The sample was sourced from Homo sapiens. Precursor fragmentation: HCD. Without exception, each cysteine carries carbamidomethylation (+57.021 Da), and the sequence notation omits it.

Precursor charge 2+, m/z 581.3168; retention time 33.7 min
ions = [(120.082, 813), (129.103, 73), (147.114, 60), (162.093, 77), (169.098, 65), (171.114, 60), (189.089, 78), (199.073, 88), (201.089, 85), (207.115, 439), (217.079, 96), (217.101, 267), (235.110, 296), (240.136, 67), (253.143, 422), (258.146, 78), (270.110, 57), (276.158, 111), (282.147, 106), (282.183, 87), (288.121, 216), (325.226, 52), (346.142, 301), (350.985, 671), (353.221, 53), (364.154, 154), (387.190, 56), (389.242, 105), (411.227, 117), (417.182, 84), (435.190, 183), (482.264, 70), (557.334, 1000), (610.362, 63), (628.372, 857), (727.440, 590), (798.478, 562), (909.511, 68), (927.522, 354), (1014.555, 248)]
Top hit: FSEAVAPAIEK
Confidence: firm
Other candidates: none
PTMs: none; Chemical formula: C53H84N12O17; Calculated mass: 1160.6077 Da; Share of listed intensity explained: 82%; Bonds covered: 9 of 10; Species: Homo sapiens; Neutral mass: 1160.619 Da; Order taken from the database: P7-A8
Explained peaks: 557.334 = y5, 628.372 = y6, 120.082 = F immonium, 727.440 = y7, 798.478 = y8, 207.115 = a2, 927.522 = y9, 346.142 = b3-H2O, 235.110 = b2, 217.101 = b2-H2O, 1014.555 = y10, 288.121 = int(SEA), 435.190 = b4, 364.154 = b3, 411.227 = int(PAIE), 276.158 = y2, 389.242 = y3, 282.183 = int(PAI), 201.089 = int(EA), 417.182 = b4-H2O, 258.146 = y2-H2O, 129.103 = y1-H2O, 909.511 = y9-H2O, 240.136 = int(APA), 169.098 = int(AP), 610.362 = y6-H2O, 147.114 = y1, 171.114 = int(AV), 270.110 = int(SEA-H2O), 387.190 = int(SEAV), 353.221 = int(APAI)